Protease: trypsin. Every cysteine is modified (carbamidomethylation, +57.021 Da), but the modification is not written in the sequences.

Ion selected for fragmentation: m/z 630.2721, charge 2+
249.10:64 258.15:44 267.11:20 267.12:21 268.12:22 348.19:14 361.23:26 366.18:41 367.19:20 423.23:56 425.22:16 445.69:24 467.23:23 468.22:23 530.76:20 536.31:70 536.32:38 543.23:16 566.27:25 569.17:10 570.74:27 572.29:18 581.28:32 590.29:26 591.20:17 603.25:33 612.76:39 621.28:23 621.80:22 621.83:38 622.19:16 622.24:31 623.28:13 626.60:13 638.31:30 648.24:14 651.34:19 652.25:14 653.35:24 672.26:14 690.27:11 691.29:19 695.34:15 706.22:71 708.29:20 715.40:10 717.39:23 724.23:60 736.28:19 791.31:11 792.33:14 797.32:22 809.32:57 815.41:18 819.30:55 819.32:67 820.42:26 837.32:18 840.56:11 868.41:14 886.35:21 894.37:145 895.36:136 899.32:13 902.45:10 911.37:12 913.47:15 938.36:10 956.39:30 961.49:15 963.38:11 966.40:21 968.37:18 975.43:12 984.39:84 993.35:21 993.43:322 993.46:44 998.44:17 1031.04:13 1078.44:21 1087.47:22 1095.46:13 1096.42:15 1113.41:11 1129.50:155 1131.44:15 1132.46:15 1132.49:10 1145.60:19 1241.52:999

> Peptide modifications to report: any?
Yes. Mods: phosphorylation on Y4.

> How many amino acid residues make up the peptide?
The peptide is 9 residues long.

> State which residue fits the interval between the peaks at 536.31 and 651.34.
Taking the difference yields 115.03, in agreement with aspartate (D), residue mass 115.03.

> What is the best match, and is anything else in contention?
EHVY[Phospho]DLFEK 0.99

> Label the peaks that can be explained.
249.10 = b2-H2O; 258.15 = y2-H2O; 267.11 = b2; 366.18 = b3; 423.23 = y3; 536.31 = y4; 581.28 = prec-H3PO4++; 591.20 = b4-H2O; 651.34 = y5; 706.22 = b5-H2O; 724.23 = b5; 809.32 = a6; 837.32 = b6; 894.37 = y6; 975.43 = y7-H2O; 984.39 = b7; 993.43 = y7

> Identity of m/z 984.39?
m/z 984.39 is assigned as b7, that is, the first 7 residues (EHVYDLF), charge 1+.

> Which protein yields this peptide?
Spliceosome associated factor 3, U4/U6 recycling protein (SART3, Q15020), residues 167 to 175.

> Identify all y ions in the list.
y3, y4, y5, y6 and y7.